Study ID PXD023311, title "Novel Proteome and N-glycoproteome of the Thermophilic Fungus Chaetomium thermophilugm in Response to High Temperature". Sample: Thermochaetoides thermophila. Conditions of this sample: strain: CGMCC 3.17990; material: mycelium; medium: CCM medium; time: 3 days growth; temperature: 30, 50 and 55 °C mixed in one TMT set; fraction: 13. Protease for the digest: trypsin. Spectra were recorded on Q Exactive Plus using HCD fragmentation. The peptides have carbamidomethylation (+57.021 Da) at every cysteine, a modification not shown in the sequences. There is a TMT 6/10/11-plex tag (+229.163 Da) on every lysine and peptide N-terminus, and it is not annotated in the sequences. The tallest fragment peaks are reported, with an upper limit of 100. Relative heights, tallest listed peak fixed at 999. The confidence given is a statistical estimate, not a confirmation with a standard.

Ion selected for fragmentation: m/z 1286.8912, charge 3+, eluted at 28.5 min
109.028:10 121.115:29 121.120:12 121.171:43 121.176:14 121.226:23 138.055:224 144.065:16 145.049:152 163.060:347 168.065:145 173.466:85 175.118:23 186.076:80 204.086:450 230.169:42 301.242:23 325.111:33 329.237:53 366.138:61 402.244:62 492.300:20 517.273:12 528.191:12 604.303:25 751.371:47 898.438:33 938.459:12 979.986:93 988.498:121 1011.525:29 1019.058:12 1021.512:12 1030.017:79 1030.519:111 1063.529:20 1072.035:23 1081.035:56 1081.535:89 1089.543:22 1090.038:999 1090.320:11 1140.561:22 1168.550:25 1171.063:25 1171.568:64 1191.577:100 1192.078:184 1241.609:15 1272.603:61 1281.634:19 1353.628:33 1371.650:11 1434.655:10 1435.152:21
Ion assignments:
y1 175.118
y3 402.244
y4 517.273
y5 604.303
y6 751.371
y7 898.438
y8 1011.525
y9 1140.561
y10 1241.609
b1 329.237
b2 492.300
y11-NH3 1353.628
a1 301.242
ox HexNAc fragment 138.055
ox HexNAc fragment 144.065
ox HexNAc-2H2O 168.065
ox HexNAc-H2O 186.076
ox HexNAc 204.086
ox HexHexNAc 366.138
ox Hex2HexNAc 528.191
Y0²⁺ 988.498
Y1²⁺ 1090.038
Y2²⁺ 1191.577
Y3²⁺ 1272.603
Y5²⁺ 1434.655
intact tag 230.169
Y2²⁺ M+1 1192.078
Y5²⁺ M+1 1435.152
Suggested sequence: VYNETELFFSDNLR carrying about 1882 Da of N-glycan of unsettled composition, taking the precursor as the M+1 isotope peak - 90%